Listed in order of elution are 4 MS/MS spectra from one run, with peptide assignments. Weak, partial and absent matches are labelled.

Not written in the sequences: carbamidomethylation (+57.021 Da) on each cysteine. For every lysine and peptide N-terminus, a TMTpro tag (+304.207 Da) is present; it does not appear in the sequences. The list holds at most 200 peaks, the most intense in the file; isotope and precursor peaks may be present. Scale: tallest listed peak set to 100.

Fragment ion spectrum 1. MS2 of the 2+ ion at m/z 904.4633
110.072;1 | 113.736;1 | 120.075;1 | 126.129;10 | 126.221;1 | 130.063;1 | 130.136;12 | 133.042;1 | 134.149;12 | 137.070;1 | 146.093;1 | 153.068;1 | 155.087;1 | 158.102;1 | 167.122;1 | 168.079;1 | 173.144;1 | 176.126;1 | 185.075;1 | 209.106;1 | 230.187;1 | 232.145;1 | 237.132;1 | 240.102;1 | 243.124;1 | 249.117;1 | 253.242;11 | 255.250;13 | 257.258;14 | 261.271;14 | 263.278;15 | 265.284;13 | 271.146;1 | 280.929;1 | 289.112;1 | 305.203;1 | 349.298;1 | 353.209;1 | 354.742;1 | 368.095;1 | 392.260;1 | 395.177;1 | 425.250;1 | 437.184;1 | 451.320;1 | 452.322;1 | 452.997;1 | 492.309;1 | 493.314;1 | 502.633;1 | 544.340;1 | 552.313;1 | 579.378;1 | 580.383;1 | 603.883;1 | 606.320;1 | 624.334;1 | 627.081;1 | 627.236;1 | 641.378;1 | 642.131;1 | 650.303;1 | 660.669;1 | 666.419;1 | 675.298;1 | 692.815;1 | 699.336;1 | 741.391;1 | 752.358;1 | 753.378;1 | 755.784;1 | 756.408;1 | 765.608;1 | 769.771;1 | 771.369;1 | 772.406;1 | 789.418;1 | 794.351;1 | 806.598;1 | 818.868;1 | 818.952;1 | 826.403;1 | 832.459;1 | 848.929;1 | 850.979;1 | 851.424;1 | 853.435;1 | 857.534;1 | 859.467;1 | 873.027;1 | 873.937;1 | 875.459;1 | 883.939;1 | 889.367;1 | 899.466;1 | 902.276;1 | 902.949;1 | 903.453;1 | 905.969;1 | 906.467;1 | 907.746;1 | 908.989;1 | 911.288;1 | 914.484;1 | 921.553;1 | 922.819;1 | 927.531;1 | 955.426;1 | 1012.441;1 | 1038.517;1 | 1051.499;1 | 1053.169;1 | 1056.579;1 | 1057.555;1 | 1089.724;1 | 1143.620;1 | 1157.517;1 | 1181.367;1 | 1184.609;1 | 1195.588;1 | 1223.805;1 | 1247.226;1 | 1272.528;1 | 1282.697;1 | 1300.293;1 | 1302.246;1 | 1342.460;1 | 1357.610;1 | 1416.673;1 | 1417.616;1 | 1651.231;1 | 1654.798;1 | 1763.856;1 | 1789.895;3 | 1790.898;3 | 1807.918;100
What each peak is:
y1: 451.320
y2: 579.378
y3: 666.419
y7: 1184.609
y9: 1416.673
b3: 624.334
b4: 753.378
b9: 1357.610
y6-NH3: 1038.517
b3-H2O: 606.320
precursor: 1807.918
immonium C(cam): 133.042
tag reporter: 126.129
tag reporter: 130.136
tag reporter: 134.149
y1 iso1: 452.322
y2 iso1: 580.383
Best hit: STMEQCTSQK (60%)

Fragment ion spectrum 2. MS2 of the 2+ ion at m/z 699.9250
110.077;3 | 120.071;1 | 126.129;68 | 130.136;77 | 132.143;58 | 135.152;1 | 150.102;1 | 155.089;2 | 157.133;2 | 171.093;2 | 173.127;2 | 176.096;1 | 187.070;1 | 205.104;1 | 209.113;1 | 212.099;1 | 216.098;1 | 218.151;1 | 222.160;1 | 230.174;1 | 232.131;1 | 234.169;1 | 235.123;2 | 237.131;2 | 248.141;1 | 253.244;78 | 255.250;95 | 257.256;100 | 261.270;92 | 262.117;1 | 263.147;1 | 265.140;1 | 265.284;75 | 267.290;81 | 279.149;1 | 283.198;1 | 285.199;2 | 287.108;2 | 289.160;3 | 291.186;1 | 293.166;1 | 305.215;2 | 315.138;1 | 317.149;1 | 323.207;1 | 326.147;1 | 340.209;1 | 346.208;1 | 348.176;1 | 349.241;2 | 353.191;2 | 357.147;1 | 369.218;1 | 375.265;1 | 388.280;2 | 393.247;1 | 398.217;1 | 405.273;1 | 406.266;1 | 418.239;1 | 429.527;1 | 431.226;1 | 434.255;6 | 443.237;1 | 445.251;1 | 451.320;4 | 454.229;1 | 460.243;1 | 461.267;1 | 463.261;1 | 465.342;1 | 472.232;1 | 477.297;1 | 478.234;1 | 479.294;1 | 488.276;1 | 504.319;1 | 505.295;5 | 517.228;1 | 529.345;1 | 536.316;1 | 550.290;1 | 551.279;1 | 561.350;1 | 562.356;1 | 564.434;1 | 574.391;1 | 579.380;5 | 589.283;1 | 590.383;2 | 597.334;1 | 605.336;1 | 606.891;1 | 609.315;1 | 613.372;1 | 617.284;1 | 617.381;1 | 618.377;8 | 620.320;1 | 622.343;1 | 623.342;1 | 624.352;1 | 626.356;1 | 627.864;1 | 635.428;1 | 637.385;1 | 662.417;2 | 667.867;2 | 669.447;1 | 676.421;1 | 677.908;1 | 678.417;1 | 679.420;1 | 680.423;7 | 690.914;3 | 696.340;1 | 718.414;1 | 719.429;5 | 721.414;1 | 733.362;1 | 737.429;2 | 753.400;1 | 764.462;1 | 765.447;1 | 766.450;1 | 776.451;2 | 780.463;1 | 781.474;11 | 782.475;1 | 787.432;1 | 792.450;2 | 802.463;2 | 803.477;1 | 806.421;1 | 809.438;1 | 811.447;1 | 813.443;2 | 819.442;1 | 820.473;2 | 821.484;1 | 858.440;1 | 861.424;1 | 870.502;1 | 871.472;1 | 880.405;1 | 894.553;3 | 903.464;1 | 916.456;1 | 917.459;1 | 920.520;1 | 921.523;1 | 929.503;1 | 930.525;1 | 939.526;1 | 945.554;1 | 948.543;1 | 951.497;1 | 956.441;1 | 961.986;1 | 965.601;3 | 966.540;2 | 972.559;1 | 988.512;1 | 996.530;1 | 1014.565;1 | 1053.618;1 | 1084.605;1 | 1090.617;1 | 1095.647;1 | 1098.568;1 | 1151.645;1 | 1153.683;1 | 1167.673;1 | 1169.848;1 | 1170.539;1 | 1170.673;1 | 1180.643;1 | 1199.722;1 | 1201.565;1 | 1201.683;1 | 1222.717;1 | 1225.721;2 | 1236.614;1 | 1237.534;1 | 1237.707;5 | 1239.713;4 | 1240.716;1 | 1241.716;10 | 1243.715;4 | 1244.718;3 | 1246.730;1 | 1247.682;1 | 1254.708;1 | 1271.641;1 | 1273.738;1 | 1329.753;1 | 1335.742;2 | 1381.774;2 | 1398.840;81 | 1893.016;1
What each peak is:
y1: 451.320
y2: 579.380
y3: 680.423
y4: 781.474
y5: 894.553
y6: 965.601
b1: 434.255
b2: 505.295
b3: 618.377
b4: 719.429
b5: 820.473
b6: 948.543
y2-NH3: 562.356
y3-H2O: 662.417
b5-H2O: 802.463
b6-H2O: 930.525
a1: 406.266
a2: 477.297
a3: 590.383
precursor-H2O++: 690.914
precursor: 1398.840
cleaved tag: 305.215
tag reporter: 126.129
tag reporter: 130.136
tag reporter: 132.143
tag reporter: 135.152
y4 iso1: 782.475
Best hit: EAITTQK (90%)

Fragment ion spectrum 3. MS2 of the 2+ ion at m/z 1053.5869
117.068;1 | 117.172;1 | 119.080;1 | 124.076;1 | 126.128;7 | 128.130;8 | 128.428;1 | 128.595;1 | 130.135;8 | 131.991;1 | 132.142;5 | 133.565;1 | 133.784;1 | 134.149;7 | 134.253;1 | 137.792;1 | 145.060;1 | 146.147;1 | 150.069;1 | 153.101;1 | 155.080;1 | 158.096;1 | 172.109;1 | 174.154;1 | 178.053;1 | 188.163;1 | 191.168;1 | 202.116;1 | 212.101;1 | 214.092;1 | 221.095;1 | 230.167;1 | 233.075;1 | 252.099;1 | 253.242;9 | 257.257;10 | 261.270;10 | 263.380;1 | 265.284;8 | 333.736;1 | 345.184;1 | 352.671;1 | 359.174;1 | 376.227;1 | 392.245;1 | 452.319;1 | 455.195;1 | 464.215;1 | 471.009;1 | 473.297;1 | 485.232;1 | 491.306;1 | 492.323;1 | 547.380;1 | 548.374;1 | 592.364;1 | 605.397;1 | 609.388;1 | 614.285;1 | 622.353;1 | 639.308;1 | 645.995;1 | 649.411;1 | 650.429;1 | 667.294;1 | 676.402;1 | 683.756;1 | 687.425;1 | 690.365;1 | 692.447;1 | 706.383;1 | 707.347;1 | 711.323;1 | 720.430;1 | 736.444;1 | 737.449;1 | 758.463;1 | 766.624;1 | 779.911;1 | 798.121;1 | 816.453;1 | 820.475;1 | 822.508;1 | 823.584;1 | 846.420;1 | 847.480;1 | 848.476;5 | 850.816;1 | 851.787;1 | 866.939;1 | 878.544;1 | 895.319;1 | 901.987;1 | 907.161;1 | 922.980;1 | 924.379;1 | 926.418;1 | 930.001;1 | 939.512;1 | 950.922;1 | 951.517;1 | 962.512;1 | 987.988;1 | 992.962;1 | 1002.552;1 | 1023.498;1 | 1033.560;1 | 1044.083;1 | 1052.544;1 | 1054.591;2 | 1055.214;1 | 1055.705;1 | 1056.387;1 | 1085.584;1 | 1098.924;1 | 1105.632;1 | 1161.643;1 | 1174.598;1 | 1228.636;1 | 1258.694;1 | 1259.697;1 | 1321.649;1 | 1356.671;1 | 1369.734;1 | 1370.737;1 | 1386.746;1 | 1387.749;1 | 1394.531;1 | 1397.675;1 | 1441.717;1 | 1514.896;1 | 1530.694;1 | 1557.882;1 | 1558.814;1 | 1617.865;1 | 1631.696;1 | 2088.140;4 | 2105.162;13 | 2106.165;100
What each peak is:
y2: 548.374
y3: 649.411
y6: 878.544
y9: 1161.643
y10: 1258.694
b1: 392.245
b2: 491.306
b3: 592.364
b4: 720.430
b5: 848.476
b7: 1002.552
b9: 1228.636
b11: 1386.746
b13: 1558.814
y11-NH3: 1369.734
b2-H2O: 473.297
precursor: 2106.165
tag reporter: 126.128
tag reporter: 128.130
tag reporter: 130.135
tag reporter: 132.142
tag reporter: 134.149
y10 iso1: 1259.697
y11-NH3 iso1: 1370.737
b11 iso1: 1387.749
Best hit: SVTQQPGPEGTATPK (60%)

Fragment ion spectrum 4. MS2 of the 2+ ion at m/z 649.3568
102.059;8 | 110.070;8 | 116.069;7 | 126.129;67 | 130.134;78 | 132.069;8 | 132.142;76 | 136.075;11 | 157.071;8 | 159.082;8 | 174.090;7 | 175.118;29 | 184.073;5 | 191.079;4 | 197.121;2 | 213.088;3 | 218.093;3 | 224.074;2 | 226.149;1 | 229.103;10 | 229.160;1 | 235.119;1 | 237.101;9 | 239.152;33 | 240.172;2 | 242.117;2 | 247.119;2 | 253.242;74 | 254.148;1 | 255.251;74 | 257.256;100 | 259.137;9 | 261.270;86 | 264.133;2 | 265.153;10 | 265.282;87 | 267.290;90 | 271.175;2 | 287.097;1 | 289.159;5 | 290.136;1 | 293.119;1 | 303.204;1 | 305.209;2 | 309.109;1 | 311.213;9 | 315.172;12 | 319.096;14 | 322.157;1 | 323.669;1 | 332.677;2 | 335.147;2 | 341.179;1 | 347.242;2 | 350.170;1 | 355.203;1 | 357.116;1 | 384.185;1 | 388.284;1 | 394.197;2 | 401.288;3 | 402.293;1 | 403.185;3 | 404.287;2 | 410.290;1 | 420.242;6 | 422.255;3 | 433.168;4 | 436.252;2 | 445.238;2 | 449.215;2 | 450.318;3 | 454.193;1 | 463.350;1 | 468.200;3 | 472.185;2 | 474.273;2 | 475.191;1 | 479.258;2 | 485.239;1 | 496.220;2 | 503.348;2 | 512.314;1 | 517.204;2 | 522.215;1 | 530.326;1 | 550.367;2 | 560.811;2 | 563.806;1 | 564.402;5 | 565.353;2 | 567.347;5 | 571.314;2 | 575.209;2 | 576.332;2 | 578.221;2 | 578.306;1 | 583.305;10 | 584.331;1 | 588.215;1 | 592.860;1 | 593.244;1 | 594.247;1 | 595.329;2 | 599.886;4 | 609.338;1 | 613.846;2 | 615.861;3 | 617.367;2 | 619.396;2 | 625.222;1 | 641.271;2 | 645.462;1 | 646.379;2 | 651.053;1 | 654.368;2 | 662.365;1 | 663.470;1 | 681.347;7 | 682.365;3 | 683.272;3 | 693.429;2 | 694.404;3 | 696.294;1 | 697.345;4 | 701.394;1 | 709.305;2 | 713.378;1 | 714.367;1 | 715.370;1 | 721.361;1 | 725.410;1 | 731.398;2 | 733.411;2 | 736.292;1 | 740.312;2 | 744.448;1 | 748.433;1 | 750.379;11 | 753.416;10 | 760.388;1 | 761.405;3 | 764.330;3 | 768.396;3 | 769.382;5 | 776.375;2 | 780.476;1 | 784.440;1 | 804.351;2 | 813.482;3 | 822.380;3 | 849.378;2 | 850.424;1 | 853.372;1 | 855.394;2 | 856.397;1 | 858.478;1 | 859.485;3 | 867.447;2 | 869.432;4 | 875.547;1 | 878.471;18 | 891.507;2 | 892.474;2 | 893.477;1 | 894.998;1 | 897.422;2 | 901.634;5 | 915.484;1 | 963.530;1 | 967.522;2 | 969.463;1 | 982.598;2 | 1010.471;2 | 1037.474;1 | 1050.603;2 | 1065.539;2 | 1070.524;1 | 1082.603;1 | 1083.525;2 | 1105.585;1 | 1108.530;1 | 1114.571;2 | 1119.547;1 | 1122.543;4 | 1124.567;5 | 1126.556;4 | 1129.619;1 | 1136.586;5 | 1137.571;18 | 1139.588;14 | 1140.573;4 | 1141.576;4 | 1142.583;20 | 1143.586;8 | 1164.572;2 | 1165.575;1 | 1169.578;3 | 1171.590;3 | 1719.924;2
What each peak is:
y1: 175.118
y3: 401.288
y4: 530.326
y5: 617.367
y6: 731.398
y7: 878.471
b1: 420.242
b3: 681.347
b4: 768.396
b5: 897.422
y2-NH3: 271.175
y4-H2O: 512.314
y6-NH3: 714.367
b4-H2O: 750.379
b7-H2O: 1105.585
a5: 869.432
tag reporter: 126.129
tag reporter: 130.134
tag reporter: 132.142
y3 iso1: 402.293
y6-NH3 iso1: 715.370
Best hit: DFNSELLR (90%)

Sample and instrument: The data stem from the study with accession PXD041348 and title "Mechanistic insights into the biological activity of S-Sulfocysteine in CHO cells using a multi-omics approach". The origin of the sample is Cricetulus griseus. Cell pellets lysed in RIPA, reduced/alkylated, on-bead trypsin digestion (KingFisher), TMTpro 16plex labeling, mixed, high-pH reversed-phase fractionation; nanoLC on Aurora C18 column with timsTOF Pro in DDA-PASEF positive mode. The protease here was trypsin. Instrument used: timsTOF Pro.